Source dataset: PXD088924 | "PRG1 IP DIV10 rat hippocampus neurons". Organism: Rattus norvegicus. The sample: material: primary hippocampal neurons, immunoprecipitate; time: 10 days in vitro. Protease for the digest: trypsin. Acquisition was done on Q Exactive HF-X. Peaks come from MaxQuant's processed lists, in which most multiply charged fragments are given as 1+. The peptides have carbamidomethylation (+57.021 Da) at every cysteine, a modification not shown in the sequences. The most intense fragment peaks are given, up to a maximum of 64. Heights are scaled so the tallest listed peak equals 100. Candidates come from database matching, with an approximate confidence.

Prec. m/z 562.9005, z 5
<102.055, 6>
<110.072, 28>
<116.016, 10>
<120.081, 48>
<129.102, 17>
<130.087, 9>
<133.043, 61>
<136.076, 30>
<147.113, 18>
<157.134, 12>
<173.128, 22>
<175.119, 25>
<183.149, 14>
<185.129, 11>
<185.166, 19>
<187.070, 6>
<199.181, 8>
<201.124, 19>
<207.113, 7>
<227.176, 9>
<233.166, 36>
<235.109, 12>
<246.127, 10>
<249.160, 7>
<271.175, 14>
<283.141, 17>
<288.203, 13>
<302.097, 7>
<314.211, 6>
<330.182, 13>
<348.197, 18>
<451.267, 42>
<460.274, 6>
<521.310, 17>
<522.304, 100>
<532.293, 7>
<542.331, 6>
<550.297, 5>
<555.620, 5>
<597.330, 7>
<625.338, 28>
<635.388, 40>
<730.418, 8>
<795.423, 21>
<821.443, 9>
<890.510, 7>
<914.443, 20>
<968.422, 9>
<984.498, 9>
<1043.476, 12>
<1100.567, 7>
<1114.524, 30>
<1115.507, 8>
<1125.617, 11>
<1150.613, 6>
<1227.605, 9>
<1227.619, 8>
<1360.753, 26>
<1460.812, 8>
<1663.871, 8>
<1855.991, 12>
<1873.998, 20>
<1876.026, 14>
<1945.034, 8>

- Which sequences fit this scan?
  PIHTTILNPHVHVIGEDAACIAYIR (0.99)

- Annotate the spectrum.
  175.119 -> y1, 288.203 -> y2, 451.267 -> y3, 522.304 -> y4, 635.388 -> y5, 795.423 -> y6, 550.297 -> b5, 890.510 -> b8, 1360.753 -> b12, 730.418 -> b13^2, 1873.998 -> b17, 625.338 -> b17^3, 1945.034 -> b18, 271.175 -> y2-NH3, 532.293 -> b5-H2O, 1855.991 -> b17-H2O, 183.149 -> a2, 157.134 -> int(IA-CO), 185.129 -> int(IA), 187.070 -> int(GE), 199.181 -> int(IL-CO), 207.113 -> int(AY-CO), 227.176 -> int(IL), 235.109 -> int(AY), 302.097 -> int(GED), 102.055 -> Imm-E, 110.072 -> Imm-H, 133.043 -> Imm-C(cam), 136.076 -> Imm-Y

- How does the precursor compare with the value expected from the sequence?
  Computed m/z 562.9012, giving -1.3 ppm error.

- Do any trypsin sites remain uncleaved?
  None.

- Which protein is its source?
  Calcium/calmodulin-dependent protein kinase type II subunit beta (Camk2b, P08413), residues 473 to 497; the same sequence is also encoded elsewhere (other genes: 1).

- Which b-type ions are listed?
  b5, b8, b12, b13, b17 and b18.